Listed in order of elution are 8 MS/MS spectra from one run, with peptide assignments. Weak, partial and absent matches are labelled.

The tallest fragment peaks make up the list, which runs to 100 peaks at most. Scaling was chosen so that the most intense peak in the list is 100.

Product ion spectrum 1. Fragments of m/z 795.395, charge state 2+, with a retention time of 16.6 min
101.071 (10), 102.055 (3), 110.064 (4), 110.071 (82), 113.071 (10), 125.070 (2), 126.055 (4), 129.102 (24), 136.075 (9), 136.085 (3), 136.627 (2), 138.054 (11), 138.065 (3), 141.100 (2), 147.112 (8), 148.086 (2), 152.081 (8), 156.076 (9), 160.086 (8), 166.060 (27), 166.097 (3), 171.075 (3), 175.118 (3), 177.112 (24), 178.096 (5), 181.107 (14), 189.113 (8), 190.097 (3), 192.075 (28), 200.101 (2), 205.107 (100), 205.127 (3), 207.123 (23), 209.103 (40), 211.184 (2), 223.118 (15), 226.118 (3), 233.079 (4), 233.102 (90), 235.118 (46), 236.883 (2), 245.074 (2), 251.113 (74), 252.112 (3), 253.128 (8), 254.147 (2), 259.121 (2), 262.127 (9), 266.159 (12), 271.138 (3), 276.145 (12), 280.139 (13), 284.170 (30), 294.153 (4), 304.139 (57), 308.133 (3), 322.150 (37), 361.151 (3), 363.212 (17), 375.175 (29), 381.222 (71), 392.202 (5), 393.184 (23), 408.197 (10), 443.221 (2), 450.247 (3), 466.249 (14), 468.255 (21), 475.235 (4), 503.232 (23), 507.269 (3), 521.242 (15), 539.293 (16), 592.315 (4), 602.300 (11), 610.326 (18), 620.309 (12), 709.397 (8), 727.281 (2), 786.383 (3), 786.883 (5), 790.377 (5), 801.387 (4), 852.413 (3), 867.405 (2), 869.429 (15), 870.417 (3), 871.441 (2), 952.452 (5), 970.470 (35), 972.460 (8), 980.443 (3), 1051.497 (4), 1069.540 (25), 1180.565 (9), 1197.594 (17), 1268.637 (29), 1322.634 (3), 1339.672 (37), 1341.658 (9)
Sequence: (ac)-AHAAQVTC(cam)VAASPHK
Match probability: 85%
Source protein: Methylosome protein WDR77 (WDR77, Q9BQA1) | Position in protein: 165-179
Matched peaks: imm. Q at 101.071, imm. H at 110.071, y1-H2O at 129.102, y1 at 147.112, internal HA-CO at 181.107, internal AQ at 200.101, internal PH-CO at 207.123, internal HA at 209.103, a2 at 223.118, b2-H2O at 233.102, internal PH at 235.118, b2 at 251.113, y2-H2O at 266.159, internal AAQ at 271.138, internal HAA at 280.139, y2 at 284.170, a3 at 294.153, b3-H2O at 304.139, b3 at 322.150, internal VTC(cam) at 361.151, y3-H2O at 363.212, b4-H2O at 375.175, y3 at 381.222, b4 at 393.184, internal HAAQ at 408.197, y4-H2O at 450.247, y4 at 468.255, b5-H2O at 503.232, b5 at 521.242, y5 at 539.293, y6-H2O at 592.315, b6-H2O at 602.300, y6 at 610.326, b6 at 620.309, y7 at 709.397, precursor-H2O++ at 786.383, precursor-NH3++ at 786.883, y8 at 869.429, y9-H2O at 952.452, y9 at 970.470, b10 at 1051.497, y10 at 1069.540, y11-NH3 at 1180.565, y11 at 1197.594, y12 at 1268.637, y13-NH3 at 1322.634, y13 at 1339.672

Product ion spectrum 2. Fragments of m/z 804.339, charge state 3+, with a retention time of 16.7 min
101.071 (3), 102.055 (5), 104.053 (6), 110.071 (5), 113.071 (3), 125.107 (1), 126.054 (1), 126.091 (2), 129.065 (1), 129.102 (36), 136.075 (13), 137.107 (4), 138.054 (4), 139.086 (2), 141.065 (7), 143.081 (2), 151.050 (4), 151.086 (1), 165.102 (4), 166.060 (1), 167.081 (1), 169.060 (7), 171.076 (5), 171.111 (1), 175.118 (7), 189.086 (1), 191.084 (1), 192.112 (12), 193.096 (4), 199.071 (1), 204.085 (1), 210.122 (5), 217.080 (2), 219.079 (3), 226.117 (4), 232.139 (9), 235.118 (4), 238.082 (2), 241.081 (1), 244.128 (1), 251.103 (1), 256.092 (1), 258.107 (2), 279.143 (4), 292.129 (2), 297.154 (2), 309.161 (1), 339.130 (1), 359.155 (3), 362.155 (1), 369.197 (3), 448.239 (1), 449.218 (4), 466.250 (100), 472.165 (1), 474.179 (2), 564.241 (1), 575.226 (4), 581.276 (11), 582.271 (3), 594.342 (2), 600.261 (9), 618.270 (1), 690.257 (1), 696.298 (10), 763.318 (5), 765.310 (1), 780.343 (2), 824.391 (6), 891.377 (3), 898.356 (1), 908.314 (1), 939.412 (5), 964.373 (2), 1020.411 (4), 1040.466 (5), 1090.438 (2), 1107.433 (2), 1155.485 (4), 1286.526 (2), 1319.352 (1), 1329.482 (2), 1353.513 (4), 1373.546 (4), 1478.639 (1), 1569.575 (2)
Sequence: (ac)-KGSSTDYQESMDTDKDDPHGR
Match probability: 90%
Source protein: Basic helix-loop-helix ARNT-like protein 1 (BMAL1, O00327) | Position in protein: 40-60
Matched peaks: imm. Q at 101.071, imm. E at 102.055, imm. M at 104.053, imm. H at 110.071, imm. Y at 136.075, internal ST-H2O at 171.076, b1 at 171.111, y1 at 175.118, internal ST at 189.086, internal SM-CO at 191.084, internal TD-H2O at 199.071, b2-H2O at 210.122, internal TD at 217.080, internal SM at 219.079, y2 at 232.139, internal PH at 235.118, internal DK at 244.128, internal QE at 258.107, internal YQ at 292.129, b3-H2O at 297.154, internal DKD at 359.155, y3 at 369.197, y4-H2O at 448.239, y4-NH3 at 449.218, y4 at 466.250, internal DKDD at 474.179, y5-NH3 at 564.241, y5 at 581.276, b6-H2O at 600.261, b6 at 618.270, y6 at 696.298, b7-H2O at 763.318, y7 at 824.391, b8-H2O at 891.377, y8 at 939.412, b17-H2O++ at 964.373, b9-H2O at 1020.411, y9 at 1040.466, b19++ at 1090.438, b10-H2O at 1107.433, y10 at 1155.485, y11 at 1286.526, b12-H2O at 1353.513, y12 at 1373.546, b14-H2O at 1569.575

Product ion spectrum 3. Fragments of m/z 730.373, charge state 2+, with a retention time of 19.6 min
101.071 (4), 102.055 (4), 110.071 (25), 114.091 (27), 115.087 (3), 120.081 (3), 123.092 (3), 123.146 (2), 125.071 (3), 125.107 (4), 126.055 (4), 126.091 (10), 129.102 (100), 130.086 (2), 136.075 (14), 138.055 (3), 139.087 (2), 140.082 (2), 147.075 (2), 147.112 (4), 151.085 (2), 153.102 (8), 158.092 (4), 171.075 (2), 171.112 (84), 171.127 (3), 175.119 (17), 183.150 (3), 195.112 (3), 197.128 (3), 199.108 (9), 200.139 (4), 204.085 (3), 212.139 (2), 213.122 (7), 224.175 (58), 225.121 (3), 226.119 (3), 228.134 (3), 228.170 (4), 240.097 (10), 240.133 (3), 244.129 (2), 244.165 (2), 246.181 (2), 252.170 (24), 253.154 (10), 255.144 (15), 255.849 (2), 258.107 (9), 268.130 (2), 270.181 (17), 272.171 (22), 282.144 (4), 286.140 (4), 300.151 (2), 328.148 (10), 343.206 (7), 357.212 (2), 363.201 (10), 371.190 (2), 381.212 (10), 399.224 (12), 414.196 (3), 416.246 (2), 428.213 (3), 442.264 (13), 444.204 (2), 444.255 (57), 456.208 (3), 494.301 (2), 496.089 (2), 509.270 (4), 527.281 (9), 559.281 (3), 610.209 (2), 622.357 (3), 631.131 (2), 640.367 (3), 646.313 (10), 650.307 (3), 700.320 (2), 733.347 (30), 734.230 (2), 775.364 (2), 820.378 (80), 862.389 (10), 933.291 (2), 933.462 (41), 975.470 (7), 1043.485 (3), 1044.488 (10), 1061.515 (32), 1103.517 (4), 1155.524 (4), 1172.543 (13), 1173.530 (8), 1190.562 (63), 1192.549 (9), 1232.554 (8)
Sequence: (ac)-VKEQLSSSDTAPR
Match probability: 80%
Other possibilities: VK(ac)EQLSSSDTAPR (10%)
Source protein: Basic helix-loop-helix ARNT-like protein 1 (BMAL1, O00327) | Position in protein: 204-216
Matched peaks, assuming the first: imm. Q at 101.071, imm. E at 102.055, a1 at 114.091, y1-NH3 at 158.092, y1 at 175.119, internal EQ-H2O at 240.097, b2-H2O at 252.170, b2-NH3 at 253.154, y2-NH3 at 255.144, internal EQ at 258.107, b2 at 270.181, y2 at 272.171, y3 at 343.206, internal EQL at 371.190, b3-H2O at 381.212, b3 at 399.224, y4 at 444.255, b4-H2O at 509.270, b4 at 527.281, y5 at 559.281, b5-H2O at 622.357, b5 at 640.367, y6 at 646.313, y7 at 733.347, y8 at 820.378, y9 at 933.462, y10-NH3 at 1044.488, y10 at 1061.515, y11-H2O at 1172.543, y11-NH3 at 1173.530, y11 at 1190.562

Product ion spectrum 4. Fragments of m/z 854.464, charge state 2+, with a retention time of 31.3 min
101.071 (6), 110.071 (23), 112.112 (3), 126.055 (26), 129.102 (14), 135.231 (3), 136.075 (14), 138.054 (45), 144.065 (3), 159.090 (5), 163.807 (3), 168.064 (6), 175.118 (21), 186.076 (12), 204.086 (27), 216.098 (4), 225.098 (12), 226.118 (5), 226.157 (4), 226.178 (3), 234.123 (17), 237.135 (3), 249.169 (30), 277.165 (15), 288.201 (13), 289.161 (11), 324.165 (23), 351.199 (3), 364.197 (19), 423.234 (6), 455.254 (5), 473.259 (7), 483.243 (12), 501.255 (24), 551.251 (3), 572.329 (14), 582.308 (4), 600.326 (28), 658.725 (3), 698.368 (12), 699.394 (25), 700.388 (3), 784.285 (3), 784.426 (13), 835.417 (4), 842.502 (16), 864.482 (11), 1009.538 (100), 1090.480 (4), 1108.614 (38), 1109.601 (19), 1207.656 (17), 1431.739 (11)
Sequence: (+26)-LHSHVVPQPVNGEIR
Match probability: 85%
Source protein: Basic helix-loop-helix ARNT-like protein 1 (BMAL1, O00327) | Position in protein: 320-334
Matched peaks: imm. Q at 101.071, imm. H at 110.071, a1 at 112.112, y1 at 175.118, internal HS at 225.098, internal PQ at 226.118, internal HV at 237.135, a2 at 249.169, b2 at 277.165, y2 at 288.201, internal SHV at 324.165, b3 at 364.197, internal SHVV at 423.234, a4 at 473.259, b4-H2O at 483.243, b4 at 501.255, a5 at 572.329, b5-H2O at 582.308, b5 at 600.326, b6 at 699.394, y7 at 784.426, y9 at 1009.538, y10 at 1108.614

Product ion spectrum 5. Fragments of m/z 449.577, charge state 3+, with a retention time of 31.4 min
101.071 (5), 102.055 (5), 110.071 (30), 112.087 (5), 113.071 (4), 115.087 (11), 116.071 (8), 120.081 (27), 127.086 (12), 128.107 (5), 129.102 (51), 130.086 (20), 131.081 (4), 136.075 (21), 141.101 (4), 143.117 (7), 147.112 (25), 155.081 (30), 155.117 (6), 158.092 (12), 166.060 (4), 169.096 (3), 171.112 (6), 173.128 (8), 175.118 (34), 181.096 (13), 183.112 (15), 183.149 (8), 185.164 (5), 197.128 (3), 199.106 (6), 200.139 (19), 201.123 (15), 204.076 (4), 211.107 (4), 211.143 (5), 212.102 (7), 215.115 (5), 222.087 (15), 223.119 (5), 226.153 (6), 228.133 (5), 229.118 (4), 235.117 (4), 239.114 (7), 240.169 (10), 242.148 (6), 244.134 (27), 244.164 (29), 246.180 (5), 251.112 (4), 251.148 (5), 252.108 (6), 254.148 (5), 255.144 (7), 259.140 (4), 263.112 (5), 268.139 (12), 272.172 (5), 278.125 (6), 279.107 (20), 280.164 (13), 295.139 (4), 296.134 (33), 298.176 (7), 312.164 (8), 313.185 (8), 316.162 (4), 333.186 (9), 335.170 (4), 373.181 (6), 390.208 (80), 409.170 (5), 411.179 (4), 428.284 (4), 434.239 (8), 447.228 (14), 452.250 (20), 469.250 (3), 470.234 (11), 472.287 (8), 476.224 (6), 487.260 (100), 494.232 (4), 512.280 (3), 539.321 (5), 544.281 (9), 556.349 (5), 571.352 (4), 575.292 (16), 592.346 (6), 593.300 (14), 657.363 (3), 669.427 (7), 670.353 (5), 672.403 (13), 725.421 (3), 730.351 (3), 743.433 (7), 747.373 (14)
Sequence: TH(cam)PTVPGIPGGTR
Match probability: 40%
Other possibilities: (cam)-THPTVPGIPGGTR (30%)
Matched peaks, assuming the first: imm. H at 110.071, imm. R-NH3 at 112.087, y1-NH3 at 158.092, y1 at 175.118, internal PGG at 212.102, y5++ at 244.134, internal VPG at 254.148, y2-NH3 at 259.140, a2 at 268.139, b2-H2O at 278.125, internal PTV-H2O at 280.164, b2 at 296.134, internal PTV at 298.176, y3-NH3 at 316.162, y3 at 333.186, y4-NH3 at 373.181, y4 at 390.208, internal PTVPG at 452.250, y5-H2O at 469.250, y5-NH3 at 470.234, b4-H2O at 476.224, y5 at 487.260, b4 at 494.232, b5-H2O at 575.292, b5 at 593.300, y7 at 657.363, b7 at 747.373

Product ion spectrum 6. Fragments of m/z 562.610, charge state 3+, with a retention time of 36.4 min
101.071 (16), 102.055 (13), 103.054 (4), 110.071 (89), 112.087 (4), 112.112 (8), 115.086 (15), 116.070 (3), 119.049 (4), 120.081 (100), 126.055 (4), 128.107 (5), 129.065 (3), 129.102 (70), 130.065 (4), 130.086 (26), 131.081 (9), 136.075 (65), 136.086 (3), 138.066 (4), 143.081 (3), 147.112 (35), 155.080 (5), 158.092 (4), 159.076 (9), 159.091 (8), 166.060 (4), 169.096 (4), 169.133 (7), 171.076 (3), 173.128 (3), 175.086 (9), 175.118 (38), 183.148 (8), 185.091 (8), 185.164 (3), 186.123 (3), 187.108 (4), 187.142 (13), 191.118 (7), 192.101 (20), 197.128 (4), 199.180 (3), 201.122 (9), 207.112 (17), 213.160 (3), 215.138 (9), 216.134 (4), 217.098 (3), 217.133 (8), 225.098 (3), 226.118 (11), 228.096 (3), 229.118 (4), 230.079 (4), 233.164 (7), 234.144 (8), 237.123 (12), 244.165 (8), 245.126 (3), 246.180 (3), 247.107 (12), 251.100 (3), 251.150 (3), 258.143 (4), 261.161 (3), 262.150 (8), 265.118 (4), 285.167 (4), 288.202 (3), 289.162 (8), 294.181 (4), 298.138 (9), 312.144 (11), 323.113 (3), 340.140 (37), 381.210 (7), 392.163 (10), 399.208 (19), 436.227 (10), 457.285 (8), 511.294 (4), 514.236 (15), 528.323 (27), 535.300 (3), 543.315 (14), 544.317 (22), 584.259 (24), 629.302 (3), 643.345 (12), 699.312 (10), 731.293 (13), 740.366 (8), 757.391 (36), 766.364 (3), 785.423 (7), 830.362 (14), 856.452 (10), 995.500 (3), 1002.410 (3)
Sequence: HW(ox)PFM(ox)VVNDAGRPK
Match probability: 65%
Other possibilities: H(ox)WPFM(ox)VVNDAGRPK (10%)
Matched peaks, assuming the first: internal AG-CO at 101.071, imm. H at 110.071, imm. R-NH3 at 112.087, imm. F at 120.081, internal AG at 129.065, y1-H2O at 129.102, y1-NH3 at 130.086, y1 at 147.112, imm. W at 159.091, internal PF-CO at 217.133, y2 at 244.165, internal PF at 245.126, internal AGR at 285.167, a2 at 312.144, b2 at 340.140, internal PFM(ox) at 392.163, y4 at 457.285, y5-NH3 at 511.294, y5 at 528.323, b4 at 584.259, y6 at 643.345, b5 at 731.293, y7-NH3 at 740.366, y7 at 757.391, y13-NH3++ at 766.364, b6 at 830.362, y8 at 856.452

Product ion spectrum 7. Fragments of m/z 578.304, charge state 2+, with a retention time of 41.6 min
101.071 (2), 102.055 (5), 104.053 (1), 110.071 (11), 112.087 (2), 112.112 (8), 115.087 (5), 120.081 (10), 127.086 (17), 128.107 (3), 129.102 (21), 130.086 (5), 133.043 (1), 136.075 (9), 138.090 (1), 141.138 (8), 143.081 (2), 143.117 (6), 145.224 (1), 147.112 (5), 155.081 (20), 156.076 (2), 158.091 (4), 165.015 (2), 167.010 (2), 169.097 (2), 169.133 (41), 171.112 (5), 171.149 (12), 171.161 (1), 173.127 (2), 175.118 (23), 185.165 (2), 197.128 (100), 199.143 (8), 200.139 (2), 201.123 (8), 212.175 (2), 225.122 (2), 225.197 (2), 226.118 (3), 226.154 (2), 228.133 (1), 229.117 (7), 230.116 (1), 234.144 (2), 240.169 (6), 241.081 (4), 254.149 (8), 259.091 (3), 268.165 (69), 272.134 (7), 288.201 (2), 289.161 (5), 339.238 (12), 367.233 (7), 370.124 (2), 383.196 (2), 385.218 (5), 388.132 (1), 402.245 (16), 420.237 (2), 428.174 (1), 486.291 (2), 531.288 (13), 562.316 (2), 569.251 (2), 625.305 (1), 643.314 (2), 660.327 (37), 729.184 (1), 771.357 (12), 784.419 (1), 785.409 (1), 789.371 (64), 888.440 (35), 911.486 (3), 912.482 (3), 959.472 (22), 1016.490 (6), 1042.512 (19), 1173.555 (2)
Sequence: (+26)-IGAVEEELNR
Match probability: 85%
Source protein: Kinesin-like protein KIF11 (KIF11, P52732) | Position in protein: 426-435
Matched peaks: imm. E at 102.055, imm. R-NH3 at 112.087, a1 at 112.112, internal AV-CO at 143.117, y1-NH3 at 158.091, a2 at 169.133, internal AV at 171.112, y1 at 175.118, b2 at 197.128, internal LN-CO at 200.139, internal VE-CO at 201.123, internal LN at 228.133, internal VE at 229.117, a3 at 240.169, internal EE-H2O at 241.081, internal EE at 259.091, b3 at 268.165, y2-NH3 at 272.134, y2 at 289.161, a4 at 339.238, b4 at 367.233, internal EEE-H2O at 370.124, y3-NH3 at 385.218, internal EEE at 388.132, y3 at 402.245, y4 at 531.288, y5 at 660.327, y6-H2O at 771.357, y6 at 789.371, y7 at 888.440, y8 at 959.472, y9 at 1016.490

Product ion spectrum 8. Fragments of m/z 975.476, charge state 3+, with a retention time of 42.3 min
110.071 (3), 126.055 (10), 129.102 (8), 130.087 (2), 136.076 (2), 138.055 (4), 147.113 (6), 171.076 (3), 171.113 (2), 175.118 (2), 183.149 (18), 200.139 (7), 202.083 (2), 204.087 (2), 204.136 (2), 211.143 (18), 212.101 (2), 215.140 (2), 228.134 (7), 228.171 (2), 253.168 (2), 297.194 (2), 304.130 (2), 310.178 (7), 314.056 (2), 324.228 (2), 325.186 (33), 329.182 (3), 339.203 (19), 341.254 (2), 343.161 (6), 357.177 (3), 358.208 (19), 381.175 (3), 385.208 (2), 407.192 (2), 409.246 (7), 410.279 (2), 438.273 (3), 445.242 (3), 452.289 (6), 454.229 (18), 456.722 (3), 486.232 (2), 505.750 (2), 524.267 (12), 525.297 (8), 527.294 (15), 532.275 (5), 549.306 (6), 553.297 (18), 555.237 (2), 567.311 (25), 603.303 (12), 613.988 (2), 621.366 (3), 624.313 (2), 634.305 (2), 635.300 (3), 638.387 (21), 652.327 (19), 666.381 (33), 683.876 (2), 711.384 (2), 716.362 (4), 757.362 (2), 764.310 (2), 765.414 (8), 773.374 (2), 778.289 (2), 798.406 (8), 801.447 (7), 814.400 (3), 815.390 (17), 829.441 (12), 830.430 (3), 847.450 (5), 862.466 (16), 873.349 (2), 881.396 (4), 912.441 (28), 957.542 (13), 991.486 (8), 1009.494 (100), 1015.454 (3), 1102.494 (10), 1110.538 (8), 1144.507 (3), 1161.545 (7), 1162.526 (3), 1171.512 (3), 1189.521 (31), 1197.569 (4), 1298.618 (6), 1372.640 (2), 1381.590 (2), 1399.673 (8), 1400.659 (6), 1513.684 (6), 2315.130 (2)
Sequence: (+26)-IRGSSPSSC(cam)GSSPLNITSTPPPDASSPGGK
Match probability: 70%
Matched peaks: y1-H2O at 129.102, y1-NH3 at 130.087, y1 at 147.113, y2 at 204.136, internal PGG at 212.101, internal PLN at 325.186, internal NIT at 329.182, internal ASSP at 343.161, y4 at 358.208, internal PPDA at 381.175, internal SSPL at 385.208, internal PPPD at 407.192, internal PLNI at 438.273, y5 at 445.242, y10++ at 456.722, b5 at 527.294, y6 at 532.275, internal PPDASS at 555.237, y7 at 603.303, b7 at 711.384, b15++ at 757.362, b8 at 798.406, y9 at 815.390, y10 at 912.441, y11-H2O at 991.486, y11 at 1009.494, b10 at 1015.454, b11 at 1102.494, y12 at 1110.538, b23++ at 1161.545, b12-H2O at 1171.512, b12 at 1189.521, y13 at 1197.569, y14 at 1298.618, b14 at 1399.673, b15 at 1513.684

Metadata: Derived from Homo sapiens. The study examines how the circadian clock protein BMAL1 protects primate mesenchymal progenitor cells from aging by stabilizing heterochromatin and silencing LINE1. This dataset identifies BMAL1-interacting proteins by pull-down with BMAL1 as bait compared with a luciferase (Luc) control, followed by LC-MS/MS. Protease: trypsin. Spectra were acquired by HCD fragmentation; the instrument was Q Exactive.